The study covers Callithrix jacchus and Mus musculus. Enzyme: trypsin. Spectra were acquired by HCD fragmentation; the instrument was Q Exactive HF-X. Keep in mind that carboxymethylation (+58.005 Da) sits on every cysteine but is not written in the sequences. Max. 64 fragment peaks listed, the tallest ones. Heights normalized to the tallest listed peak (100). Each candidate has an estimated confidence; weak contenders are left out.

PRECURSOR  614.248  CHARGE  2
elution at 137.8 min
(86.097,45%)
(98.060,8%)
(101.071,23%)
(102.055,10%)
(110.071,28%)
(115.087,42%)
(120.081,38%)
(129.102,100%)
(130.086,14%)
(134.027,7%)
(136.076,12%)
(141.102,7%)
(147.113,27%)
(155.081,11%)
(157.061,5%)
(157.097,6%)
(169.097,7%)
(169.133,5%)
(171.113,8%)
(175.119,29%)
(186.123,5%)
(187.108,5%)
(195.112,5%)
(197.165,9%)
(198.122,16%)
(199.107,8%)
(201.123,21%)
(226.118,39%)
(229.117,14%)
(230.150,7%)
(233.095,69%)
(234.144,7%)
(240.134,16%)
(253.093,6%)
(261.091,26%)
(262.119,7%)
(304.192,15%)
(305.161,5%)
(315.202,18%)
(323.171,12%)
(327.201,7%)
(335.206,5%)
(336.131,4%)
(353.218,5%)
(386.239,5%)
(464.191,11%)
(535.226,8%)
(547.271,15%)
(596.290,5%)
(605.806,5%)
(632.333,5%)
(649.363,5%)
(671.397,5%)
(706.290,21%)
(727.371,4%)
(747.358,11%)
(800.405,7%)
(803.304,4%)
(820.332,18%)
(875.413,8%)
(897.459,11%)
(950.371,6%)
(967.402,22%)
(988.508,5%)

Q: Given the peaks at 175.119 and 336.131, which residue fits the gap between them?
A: The gap equals 161.012 and corresponds to cysteine (C) with carboxymethylation, which has a residue mass of 161.015.

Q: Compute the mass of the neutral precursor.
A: First m/z − 1.00728, then × 2: 1226.481 Da.

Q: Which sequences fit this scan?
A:
#1 CVFNGNAGACR | near certain, 99%

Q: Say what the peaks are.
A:
120.08 → F immonium
134.03 → a1
175.12 → y1
233.10 → a2
261.09 → b2
336.13 → y2
464.19 → y4
535.23 → y5
706.29 → y7
803.30 → b8-H2O
820.33 → y8
950.37 → y9-NH3
967.40 → y9

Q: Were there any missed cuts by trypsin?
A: None present.

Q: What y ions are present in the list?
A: y1, y2, y4, y5, y7, y8 and y9.

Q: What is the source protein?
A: Synaptogyrin-3 (Syngr3, Q8R191, Mus musculus), residues 59 to 69 (shared; other genes: 1).